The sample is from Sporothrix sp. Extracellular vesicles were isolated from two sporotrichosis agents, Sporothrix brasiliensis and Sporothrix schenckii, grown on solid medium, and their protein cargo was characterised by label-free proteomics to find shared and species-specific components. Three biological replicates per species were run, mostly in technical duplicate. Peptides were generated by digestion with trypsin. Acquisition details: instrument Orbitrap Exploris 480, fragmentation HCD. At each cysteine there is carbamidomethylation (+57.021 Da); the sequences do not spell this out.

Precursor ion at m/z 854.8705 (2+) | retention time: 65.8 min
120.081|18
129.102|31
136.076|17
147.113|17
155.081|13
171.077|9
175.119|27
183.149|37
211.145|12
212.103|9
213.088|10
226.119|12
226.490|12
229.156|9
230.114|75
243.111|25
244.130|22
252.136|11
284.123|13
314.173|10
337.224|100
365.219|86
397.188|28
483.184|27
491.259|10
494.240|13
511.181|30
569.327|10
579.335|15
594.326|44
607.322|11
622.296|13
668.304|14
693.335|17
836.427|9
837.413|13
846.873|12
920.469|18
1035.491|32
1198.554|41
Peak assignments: y1 +R (175.12), y4 +TTN (491.26), y5 +M (622.30), y6 +A (693.34), y8 +NL (920.47), y9 +D (1035.49), y10 +Y (1198.55), y11++ +H (668.30), b4 (511.18), a4 (483.18), imm Y (136.08)
Peptide call: [-17.0265]-QMMHYDNLAMTTNR - firm
Mods: cyclisation to pyroglutamate on the N-terminus
Chemical formula: C70H109N21O23S3
Theoretical neutral mass: 1707.7167 Da
Precursor mass error: +5.7 ppm
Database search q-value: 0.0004